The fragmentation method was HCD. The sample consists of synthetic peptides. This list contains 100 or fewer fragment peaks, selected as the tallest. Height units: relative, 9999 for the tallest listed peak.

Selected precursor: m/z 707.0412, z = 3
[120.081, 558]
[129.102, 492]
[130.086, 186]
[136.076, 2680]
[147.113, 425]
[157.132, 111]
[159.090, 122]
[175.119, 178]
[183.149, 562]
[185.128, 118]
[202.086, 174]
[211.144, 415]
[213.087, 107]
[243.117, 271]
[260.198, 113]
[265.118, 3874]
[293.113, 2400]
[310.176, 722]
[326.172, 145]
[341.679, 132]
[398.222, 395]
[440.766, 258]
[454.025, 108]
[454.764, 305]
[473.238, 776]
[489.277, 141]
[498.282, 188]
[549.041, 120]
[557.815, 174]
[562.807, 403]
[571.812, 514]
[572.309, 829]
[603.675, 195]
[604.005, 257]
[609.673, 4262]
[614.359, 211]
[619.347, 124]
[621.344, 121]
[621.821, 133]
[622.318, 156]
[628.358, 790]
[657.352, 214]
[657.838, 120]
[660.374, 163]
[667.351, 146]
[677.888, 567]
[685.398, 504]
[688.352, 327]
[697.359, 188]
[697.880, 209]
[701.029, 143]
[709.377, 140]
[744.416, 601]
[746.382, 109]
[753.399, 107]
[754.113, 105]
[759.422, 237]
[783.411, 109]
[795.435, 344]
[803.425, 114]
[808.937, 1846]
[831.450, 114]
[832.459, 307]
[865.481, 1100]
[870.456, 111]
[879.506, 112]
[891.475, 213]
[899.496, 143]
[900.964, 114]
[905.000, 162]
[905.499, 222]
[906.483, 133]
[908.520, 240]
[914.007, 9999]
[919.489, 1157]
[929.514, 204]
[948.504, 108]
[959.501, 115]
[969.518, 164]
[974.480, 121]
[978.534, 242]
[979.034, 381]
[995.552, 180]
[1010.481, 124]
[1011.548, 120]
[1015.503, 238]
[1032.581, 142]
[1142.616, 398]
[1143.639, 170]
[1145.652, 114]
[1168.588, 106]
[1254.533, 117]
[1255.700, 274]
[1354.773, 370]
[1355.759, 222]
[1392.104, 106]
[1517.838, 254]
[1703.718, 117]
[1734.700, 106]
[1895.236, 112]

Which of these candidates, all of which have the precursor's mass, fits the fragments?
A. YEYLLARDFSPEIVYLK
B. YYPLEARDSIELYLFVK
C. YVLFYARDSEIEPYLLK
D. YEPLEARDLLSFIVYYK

Final answer: D, YEPLEARDLLSFIVYYK. Count of matched b and y ions: 6 for A, 2 for B, 3 for C and 15 for D.

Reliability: firm
Annotation:
mz,ion
147.113,y1
310.176,y2
473.238,y3
572.309,y4
685.398,y5
832.459,y6
919.489,y7
1032.581,y8
1145.652,y9
744.416,y12++
808.937,y13++
865.481,y14++
914.007,y15++
609.673,y15+++
978.534,y16++
293.113,b2
129.102,y1-H2O
130.086,y1-NH3
905.000,y15-H2O++
905.499,y15-NH3++
969.518,y16-H2O++
265.118,a2
701.029,precursor-H2O+++
183.149,internal PL-CO
211.144,internal PL
120.081,imm(F)
136.076,imm(Y)
979.034,y16++ 13C